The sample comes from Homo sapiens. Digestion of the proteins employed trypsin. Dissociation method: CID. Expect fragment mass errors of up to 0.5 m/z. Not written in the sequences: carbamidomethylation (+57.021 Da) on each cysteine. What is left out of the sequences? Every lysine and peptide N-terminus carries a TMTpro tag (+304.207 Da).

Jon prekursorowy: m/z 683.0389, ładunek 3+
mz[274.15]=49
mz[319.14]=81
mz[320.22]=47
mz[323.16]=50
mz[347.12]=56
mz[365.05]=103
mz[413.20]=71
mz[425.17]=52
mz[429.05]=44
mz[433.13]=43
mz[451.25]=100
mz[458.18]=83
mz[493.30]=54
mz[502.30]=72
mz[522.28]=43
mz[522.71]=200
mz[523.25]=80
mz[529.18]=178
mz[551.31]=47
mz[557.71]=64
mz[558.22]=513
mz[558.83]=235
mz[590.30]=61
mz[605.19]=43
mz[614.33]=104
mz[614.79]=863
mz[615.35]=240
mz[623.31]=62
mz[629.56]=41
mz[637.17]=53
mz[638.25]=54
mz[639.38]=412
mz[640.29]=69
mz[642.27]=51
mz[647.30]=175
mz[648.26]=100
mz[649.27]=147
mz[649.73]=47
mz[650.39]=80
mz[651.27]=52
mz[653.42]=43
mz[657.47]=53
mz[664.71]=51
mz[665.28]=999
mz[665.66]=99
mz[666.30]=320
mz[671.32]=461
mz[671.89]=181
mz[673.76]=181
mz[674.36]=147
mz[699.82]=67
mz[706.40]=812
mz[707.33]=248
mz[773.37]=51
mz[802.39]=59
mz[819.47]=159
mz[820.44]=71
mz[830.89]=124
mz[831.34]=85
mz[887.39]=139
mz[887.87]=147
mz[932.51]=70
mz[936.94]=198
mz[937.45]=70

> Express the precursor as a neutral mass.
2046.095 Da [(m/z − 1.00728) × 3].

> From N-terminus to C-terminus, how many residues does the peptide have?
Number of residues: 16.

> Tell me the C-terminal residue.
R, that is, arginine.

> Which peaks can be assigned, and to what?
274.15: y2 +VR, 649.27: y5 +M[Oxidation]DL, 706.40: y6 +G, 819.47: y7 +L, 932.51: y8 +L, 558.22: b8++, 614.79: b9++ +L, 671.32: b10++ +L, 830.89: b13++ +GM[Oxidation]D, 887.87: b14++ +L, 936.94: b15++ +V, 707.33: y6 iso1, 820.44: y7 iso1

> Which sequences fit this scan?
EPAAEIEALLGM[Oxidation]DLVR (confidence 0.99)